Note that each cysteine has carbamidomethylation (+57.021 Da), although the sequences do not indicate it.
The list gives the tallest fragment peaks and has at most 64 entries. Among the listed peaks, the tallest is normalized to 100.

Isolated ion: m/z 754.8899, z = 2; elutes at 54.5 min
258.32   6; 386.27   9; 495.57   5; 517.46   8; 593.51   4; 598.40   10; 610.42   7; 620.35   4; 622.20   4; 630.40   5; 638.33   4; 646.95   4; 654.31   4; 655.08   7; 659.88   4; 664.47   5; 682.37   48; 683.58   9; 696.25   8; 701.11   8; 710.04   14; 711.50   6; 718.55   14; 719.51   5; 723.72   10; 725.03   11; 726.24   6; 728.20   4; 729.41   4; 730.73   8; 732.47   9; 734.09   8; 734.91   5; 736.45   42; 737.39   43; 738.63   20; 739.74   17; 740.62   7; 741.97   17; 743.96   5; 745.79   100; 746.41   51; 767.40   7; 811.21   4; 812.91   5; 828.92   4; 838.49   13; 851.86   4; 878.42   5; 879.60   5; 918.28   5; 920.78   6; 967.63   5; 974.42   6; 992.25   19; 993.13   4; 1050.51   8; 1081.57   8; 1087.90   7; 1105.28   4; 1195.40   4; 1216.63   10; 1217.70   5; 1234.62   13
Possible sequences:
* EALNNEAHILEQK	high
Modifications: none; Elemental formula: C64H105N19O23; Calculated mass: 1507.7631 Da; Error: +1.4 ppm; Matched intensity: 32%; Bonds covered: 8 of 12; Protein match: ISWI one complex protein 3 (IOC3, P43596); Protein positions: 664-676; Precursor neutral mass: 1507.765 Da; Order not fixed by the main ion series: E1-L3, L10-E11, Q12-K13
Fragment ions: 386.27: y3-H2O, 517.46: y4, 598.40: y10^2+, 630.40: y5, 654.31: b6-NH3, 745.79: precursor-H2O^2+, 767.40: y6, 838.49: y7, 879.60: b8, 967.63: y8, 974.42: b9-H2O, 992.25: b9, 993.13: b9 M+1, 1081.57: y9, 1216.63: b11-H2O, 1234.62: b11

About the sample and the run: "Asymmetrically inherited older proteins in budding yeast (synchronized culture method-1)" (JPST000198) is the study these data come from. The sample originates from Saccharomyces cerevisiae. The study looks for older proteins that are asymmetrically kept by budding yeast mother cells during division. Cells were synchronized in G1 with alpha-factor mating pheromone, then grown through one cycle while newly made proteins were labelled with a stable isotope amino acid. Mother and daughter cells were then separated and analysed in three datasets, each split into fractions. Recorded for this sample: material: daughter cells; treatment: alpha-factor synchronization; time: one cell cycle after G1 release; fraction: fraction 5. For digestion, trypsin was used. The experiment used LTQ Orbitrap as its mass spectrometer. Expect fragment mass errors of up to 0.5 m/z.